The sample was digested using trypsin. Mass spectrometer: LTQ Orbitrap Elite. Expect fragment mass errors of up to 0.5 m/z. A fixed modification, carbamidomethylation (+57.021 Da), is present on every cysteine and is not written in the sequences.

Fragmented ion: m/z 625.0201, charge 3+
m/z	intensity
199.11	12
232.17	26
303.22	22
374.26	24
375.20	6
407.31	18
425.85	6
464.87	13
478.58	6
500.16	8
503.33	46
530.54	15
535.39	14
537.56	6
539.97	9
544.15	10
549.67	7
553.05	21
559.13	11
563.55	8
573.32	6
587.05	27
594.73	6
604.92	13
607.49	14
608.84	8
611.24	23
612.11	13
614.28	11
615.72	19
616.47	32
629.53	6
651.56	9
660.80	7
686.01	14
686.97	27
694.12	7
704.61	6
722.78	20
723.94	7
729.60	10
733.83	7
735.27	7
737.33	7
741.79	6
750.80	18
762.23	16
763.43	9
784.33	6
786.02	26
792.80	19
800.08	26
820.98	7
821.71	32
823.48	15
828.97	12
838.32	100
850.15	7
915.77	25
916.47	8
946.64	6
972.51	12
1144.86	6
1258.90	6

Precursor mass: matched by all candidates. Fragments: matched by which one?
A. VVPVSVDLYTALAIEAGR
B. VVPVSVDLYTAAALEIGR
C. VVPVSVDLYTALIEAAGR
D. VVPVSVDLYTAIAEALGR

Choose C, VVPVSVDLYTALIEAAGR. How many b and y ions does each candidate match? 9 for A, 8 for B, 11 for C and 8 for D.

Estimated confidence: 0.99
Peak annotations: 199.11 is b2, 232.17 is y2, 303.22 is y3, 374.26 is y4, 375.20 is y4 isotope, 503.33 is y5, 537.56 is b10 2+, 573.32 is b11 2+, 616.47 is y6, 629.53 is b12 2+, 686.01 is b13 2+, 729.60 is y7, 750.80 is b14 2+, 786.02 is b15 2+, 821.71 is b16 2+, 828.97 is y16-H2O 2+, 838.32 is y16 2+, 850.15 is b17 2+, 972.51 is b9